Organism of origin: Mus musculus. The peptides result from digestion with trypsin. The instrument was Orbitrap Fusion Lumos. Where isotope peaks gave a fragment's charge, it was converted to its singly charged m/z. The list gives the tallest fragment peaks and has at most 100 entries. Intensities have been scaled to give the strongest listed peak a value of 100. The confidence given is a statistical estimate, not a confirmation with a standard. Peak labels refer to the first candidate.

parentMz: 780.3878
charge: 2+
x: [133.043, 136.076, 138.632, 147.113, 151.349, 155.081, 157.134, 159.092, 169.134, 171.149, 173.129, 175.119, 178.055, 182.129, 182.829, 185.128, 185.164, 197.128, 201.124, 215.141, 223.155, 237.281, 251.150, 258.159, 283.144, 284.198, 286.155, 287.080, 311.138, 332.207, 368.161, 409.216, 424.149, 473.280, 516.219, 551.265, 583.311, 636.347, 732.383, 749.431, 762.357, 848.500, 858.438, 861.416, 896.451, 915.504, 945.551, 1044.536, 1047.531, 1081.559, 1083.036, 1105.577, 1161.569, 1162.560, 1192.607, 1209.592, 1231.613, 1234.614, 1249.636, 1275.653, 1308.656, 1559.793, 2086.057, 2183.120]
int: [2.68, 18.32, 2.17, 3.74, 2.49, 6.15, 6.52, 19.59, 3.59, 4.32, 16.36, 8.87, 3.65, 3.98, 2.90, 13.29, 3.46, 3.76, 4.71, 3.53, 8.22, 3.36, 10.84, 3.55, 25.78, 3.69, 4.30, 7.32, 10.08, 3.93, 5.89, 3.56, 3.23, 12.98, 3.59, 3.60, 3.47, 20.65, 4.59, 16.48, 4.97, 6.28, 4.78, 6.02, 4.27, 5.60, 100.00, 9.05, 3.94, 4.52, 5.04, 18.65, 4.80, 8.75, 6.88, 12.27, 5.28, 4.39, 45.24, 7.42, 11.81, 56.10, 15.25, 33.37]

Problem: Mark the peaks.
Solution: 175.119 -> y1+ +R; 473.280 -> y4+ +IQG; 636.347 -> y5+ +Y; 749.431 -> y6+ +I; 848.500 -> y7+ +V; 945.551 -> y8+ +P; 1105.577 -> y9+ +C[+57.0215]; 1192.607 -> y10+ +S; 1249.636 -> y11+ +G; 311.138 -> b2+ +YF; 368.161 -> b3+ +G; 1231.613 -> y11-H2O+; 283.144 -> a2+; 169.134 -> internal PV-CO; 197.128 -> internal PV; 133.043 -> immonium C(cam); 136.076 -> immonium Y

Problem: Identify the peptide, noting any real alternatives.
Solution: YFGSC[+57.0215]PVIYIQGR (confidence 99%)

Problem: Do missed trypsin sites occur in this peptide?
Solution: The peptide contains none.

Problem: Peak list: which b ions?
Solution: b2 and b3.

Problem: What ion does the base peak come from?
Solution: The ion at m/z 945.551 is y8+, corresponding to the last 8 residues (PVIYIQGR), charge 1+.

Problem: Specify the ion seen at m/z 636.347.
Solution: For m/z 636.347, the assignment is y5+: the last 5 residues (YIQGR), charge 1+.